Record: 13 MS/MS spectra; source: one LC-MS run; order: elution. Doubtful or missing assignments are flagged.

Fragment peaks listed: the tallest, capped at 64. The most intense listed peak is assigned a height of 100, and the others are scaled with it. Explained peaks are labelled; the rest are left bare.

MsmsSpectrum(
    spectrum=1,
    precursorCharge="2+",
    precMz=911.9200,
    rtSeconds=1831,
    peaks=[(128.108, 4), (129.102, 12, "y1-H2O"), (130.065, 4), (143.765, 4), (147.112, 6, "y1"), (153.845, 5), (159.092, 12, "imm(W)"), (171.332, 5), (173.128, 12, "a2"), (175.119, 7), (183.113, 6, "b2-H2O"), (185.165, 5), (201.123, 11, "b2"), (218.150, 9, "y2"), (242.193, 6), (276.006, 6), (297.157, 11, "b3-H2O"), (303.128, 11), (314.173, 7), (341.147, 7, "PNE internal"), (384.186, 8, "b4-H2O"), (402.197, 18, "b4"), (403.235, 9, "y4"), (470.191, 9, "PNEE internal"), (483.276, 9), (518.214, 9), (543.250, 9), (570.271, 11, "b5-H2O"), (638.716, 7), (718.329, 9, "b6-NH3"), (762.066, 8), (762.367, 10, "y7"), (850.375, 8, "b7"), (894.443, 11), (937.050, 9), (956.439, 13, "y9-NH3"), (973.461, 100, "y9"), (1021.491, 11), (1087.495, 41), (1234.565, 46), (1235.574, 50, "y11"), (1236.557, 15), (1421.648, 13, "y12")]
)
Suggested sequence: VTNSWFN[Deamidated]PNEETNAAK
P(correct): 0.40

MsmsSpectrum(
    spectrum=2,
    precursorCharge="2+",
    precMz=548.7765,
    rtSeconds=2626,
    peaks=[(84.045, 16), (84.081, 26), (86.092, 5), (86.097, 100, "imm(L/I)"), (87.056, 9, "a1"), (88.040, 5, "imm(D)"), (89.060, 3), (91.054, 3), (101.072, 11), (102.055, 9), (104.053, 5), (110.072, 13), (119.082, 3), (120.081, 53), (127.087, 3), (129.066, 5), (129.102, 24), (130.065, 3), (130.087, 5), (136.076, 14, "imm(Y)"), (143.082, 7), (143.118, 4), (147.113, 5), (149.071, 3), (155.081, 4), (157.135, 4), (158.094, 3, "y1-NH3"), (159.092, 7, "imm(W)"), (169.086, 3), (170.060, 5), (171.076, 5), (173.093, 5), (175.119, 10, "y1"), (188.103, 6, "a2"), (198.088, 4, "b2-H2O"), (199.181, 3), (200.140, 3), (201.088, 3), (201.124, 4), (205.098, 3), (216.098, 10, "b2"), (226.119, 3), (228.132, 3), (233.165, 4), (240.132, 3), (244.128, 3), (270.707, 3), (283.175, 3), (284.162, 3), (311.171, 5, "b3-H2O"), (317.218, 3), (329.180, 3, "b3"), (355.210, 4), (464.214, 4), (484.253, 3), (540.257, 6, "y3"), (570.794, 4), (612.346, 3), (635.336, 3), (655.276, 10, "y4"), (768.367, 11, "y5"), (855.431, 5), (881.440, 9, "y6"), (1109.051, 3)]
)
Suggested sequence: NTLLDYW[Oxidation]R
P(correct): 0.70

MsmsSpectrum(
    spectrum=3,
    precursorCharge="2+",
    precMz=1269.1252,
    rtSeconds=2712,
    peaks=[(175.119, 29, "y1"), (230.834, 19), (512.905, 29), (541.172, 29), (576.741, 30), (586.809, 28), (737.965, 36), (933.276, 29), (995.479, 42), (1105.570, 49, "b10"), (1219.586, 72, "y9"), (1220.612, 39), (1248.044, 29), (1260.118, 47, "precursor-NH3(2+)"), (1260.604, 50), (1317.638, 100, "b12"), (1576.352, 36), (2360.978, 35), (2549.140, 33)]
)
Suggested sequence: FLATDRNSTVPDQWESQILC[Carbamidomethyl]R picked at isotope +1
P(correct): 0.60

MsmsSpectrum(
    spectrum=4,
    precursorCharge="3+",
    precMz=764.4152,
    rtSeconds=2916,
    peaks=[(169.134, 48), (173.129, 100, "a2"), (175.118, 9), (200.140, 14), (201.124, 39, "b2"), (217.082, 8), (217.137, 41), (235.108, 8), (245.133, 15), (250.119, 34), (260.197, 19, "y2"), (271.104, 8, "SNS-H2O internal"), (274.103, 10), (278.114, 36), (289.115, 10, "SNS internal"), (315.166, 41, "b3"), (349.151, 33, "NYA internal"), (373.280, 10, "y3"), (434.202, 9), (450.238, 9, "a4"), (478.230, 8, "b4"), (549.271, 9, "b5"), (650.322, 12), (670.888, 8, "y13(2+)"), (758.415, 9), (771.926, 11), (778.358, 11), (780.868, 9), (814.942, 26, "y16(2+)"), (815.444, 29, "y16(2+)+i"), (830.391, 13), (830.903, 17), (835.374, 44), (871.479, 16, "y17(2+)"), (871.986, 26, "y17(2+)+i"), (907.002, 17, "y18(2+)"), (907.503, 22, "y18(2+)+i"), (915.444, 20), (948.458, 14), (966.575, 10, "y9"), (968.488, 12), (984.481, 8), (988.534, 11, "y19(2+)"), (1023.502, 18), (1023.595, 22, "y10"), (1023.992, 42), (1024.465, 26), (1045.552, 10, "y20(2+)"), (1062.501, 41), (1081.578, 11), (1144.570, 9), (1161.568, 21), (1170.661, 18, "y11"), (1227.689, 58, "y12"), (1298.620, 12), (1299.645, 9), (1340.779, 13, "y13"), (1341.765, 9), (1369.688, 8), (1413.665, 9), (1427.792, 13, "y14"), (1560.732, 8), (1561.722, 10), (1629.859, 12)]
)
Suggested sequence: TVNYALSNSLGFGGHNATLLIK picked at isotope +1
P(correct): 0.99

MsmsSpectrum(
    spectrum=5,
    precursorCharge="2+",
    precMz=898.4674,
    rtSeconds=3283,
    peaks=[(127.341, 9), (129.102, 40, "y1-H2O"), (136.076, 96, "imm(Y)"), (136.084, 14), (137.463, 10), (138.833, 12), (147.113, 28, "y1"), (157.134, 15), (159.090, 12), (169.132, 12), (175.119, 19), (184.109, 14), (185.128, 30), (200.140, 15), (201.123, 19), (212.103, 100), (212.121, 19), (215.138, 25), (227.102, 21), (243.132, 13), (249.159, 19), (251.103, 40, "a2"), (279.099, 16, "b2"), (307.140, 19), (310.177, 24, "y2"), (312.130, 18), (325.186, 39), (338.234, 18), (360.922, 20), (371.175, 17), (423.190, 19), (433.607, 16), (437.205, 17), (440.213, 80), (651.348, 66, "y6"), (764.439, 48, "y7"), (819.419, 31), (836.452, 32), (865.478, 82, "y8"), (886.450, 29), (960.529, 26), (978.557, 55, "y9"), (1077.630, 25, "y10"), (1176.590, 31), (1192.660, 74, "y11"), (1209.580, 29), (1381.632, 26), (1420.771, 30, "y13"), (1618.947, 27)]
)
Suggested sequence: DYPN[Deamidated]IDVITLGGNLYK
P(correct): 0.50
Competing matches: DYPNIDVITLGGNLYK picked at isotope +1 [0.40]

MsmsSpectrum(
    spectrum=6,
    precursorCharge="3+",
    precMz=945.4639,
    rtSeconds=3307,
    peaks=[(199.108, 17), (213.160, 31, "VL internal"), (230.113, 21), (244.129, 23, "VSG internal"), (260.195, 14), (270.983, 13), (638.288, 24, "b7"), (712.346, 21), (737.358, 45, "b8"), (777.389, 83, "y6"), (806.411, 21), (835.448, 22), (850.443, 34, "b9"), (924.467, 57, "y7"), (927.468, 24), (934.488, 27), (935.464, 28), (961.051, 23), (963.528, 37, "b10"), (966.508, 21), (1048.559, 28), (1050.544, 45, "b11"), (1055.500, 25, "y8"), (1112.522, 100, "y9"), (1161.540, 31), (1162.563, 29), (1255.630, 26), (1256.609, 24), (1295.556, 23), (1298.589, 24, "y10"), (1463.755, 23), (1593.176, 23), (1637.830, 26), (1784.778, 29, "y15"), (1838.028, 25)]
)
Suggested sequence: HAVSGDAVLLSPAC[Carbamidomethyl]ASWGMFPNYEVR
P(correct): 0.90

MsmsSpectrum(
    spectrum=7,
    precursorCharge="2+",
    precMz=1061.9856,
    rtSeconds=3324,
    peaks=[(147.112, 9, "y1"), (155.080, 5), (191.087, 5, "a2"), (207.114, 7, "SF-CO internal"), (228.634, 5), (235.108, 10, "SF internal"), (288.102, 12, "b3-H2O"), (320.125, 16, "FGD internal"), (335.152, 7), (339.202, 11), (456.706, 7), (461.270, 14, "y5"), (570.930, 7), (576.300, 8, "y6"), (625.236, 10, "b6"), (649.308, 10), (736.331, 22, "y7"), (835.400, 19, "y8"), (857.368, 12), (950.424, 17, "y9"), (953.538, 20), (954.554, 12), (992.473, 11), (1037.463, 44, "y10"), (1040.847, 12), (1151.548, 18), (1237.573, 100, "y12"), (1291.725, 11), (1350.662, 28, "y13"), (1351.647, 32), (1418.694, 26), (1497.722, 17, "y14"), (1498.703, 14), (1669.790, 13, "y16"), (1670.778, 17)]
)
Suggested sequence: MSSFGDFISLSDVC[Carbamidomethyl]DAATAK picked at isotope +1
P(correct): 0.99

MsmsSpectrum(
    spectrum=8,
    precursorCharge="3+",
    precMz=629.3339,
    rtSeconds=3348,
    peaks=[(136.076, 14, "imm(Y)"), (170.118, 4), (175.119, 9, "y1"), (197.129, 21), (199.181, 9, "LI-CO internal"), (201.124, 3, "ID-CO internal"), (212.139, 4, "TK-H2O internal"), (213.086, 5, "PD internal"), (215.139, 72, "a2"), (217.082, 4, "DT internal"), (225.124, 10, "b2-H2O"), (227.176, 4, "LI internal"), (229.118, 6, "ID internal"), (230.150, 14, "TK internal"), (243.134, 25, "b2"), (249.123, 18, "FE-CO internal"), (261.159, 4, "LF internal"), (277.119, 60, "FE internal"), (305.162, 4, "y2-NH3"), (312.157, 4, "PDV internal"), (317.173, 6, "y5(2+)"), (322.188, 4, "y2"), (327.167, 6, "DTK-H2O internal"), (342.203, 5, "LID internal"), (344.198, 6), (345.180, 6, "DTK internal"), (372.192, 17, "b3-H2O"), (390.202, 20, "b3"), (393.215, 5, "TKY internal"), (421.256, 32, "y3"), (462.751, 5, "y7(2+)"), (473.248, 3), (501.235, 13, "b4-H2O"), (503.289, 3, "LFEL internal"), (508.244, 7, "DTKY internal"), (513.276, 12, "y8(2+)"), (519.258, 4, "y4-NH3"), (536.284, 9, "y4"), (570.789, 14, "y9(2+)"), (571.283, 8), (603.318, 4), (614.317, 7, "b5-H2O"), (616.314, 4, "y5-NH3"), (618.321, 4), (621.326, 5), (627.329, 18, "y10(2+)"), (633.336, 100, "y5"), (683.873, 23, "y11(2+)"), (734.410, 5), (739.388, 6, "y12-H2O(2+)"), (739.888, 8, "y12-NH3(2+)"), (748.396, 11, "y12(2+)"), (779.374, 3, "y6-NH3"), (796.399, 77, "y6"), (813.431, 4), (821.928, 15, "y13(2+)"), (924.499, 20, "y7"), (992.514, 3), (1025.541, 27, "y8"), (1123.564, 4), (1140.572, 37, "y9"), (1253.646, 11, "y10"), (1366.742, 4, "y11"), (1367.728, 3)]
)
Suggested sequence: ELFELIDTKYPDVFR picked at isotope +1
P(correct): 0.99

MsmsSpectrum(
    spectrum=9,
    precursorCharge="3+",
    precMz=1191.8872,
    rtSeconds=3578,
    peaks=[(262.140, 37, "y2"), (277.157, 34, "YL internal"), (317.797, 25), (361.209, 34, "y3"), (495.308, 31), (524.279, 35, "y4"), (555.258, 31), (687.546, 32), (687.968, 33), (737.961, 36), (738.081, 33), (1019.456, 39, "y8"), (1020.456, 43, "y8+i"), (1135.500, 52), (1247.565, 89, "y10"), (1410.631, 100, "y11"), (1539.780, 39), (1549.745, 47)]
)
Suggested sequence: VAELM[Oxidation]NDQINKEFYSSYLYLDMSNYYVDK picked at isotope +2
P(correct): 0.50

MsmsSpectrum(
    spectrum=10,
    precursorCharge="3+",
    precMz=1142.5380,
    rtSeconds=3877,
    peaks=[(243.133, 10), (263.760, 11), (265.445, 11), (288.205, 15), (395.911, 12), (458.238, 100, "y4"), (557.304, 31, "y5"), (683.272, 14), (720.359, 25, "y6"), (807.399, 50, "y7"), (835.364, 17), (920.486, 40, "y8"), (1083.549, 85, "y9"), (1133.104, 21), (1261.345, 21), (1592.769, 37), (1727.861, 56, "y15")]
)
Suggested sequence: FNAPEFTSLC[Carbamidomethyl]PM[Oxidation]TGQPDFATIYISYVPGER picked at isotope +1
P(correct): 0.45
Competing matches: FNAP[Oxidation]EFTSLC[Carbamidomethyl]PMTGQPDFATIYISYVPGER picked at isotope +1 [0.05]; FNAPEFTSLC[Carbamidomethyl]P[Oxidation]MTGQPDFATIYISYVPGER picked at isotope +1 [0.05]

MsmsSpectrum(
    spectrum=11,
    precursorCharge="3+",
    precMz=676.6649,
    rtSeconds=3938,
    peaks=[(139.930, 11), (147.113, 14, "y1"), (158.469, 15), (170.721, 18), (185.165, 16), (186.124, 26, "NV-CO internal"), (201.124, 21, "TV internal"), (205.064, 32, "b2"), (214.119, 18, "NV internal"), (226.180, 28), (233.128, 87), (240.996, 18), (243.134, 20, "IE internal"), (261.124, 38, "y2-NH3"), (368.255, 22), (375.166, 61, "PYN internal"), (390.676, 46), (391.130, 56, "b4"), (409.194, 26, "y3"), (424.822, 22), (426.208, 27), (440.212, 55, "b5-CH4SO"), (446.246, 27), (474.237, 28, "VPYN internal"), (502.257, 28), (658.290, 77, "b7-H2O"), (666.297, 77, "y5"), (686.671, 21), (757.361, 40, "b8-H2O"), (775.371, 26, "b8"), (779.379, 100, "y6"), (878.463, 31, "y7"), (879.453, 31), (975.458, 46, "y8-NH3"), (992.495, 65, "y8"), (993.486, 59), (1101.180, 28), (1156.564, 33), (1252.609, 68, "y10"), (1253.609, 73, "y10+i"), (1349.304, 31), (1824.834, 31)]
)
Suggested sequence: M[Oxidation]GADIATVPYNVIEQMMK picked at isotope +1
P(correct): 0.99

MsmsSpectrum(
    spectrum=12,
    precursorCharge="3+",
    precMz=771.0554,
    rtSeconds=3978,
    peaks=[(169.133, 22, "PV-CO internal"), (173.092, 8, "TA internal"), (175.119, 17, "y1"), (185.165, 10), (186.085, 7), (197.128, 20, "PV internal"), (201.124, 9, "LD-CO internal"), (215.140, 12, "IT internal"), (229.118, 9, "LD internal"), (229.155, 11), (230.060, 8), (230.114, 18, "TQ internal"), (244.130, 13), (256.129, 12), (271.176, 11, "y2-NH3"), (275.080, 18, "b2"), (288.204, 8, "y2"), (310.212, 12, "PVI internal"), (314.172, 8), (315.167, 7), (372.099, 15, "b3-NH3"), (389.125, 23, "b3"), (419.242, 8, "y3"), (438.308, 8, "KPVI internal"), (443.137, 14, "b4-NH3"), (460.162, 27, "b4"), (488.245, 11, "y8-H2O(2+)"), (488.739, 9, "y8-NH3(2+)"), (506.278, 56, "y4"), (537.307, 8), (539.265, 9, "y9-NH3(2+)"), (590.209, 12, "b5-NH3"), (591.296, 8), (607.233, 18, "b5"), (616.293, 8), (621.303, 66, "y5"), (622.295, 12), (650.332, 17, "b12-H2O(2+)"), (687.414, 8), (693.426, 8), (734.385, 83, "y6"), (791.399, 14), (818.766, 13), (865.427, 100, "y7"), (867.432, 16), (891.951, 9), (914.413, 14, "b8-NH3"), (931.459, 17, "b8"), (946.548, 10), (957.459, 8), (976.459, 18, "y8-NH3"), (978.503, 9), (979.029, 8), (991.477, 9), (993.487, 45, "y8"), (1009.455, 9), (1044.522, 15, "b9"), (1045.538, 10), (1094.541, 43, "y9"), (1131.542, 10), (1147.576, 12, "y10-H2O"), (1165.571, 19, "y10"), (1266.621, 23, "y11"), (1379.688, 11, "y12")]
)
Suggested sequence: C[Carbamidomethyl]NNAFKPVITATQMLDSMIR picked at isotope +1
P(correct): 0.99

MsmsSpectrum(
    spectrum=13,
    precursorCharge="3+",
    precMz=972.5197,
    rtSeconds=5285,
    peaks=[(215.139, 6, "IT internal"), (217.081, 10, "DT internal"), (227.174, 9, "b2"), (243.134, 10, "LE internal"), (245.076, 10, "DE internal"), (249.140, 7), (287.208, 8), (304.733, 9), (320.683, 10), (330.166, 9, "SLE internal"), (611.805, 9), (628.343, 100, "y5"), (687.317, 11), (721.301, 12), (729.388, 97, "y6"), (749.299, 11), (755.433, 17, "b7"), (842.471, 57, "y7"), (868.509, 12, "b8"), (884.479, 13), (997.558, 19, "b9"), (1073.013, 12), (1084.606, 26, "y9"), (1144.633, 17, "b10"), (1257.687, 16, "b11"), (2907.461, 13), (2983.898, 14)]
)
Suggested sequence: ILSLEQALEFIDTDELLEITPENIR picked at isotope +1
P(correct): 0.90

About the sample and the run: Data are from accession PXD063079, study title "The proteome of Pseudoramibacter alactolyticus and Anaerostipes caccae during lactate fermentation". Species in the dataset: Anaerostipes caccae and Pseudoramibacter alactolyticus. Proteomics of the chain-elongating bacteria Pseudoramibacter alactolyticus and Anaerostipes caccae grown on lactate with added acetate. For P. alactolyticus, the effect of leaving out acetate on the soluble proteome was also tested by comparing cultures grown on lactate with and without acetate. Sample details: material: cells; time: mid-exponential phase. The digest was prepared with trypsin. Fragmentation was carried out by HCD, with Q Exactive as the instrument.